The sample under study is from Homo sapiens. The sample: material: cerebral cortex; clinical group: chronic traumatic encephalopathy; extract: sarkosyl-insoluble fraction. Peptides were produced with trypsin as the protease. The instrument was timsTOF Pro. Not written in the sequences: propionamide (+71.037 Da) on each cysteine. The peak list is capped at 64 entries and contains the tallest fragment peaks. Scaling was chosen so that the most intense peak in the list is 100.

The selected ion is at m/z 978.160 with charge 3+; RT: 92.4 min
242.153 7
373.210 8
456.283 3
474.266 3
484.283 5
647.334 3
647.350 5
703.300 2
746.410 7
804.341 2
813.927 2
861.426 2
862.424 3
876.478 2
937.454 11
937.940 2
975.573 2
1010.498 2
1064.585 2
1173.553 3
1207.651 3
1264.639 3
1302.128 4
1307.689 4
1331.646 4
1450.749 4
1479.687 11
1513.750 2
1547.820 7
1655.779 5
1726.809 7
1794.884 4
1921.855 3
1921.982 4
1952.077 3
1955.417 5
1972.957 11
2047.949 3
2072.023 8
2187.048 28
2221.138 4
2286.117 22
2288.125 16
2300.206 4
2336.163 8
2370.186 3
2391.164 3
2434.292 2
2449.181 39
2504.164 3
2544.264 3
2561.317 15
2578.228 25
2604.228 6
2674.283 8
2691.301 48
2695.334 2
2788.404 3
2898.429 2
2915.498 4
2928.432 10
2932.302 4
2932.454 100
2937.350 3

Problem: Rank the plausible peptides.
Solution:
1) LQLEYVDVVFANRPDPNTPMEETVR (secure, 99%)

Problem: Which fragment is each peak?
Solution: b2 = 242.15 | a4 = 456.28 | b4 = 484.28 | b5 = 647.33 | b6 = 746.41 | b14-H2O++ = 813.93 | b7 = 861.43 | y16++ = 937.45 | y10 = 1173.55 | b13 = 1547.82 | y14 = 1655.78 | y15 = 1726.81 | y17 = 1972.96 | b18 = 2072.02 | y19 = 2187.05 | y20 = 2286.12 | y21 = 2449.18 | y22 = 2578.23 | y23-NH3 = 2674.28 | y23 = 2691.30 | precursor = 2932.45

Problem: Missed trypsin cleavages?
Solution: None.

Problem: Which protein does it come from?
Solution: Voltage-gated potassium channel subunit beta-2 (KCNAB2, Q13303), residues 147 to 171.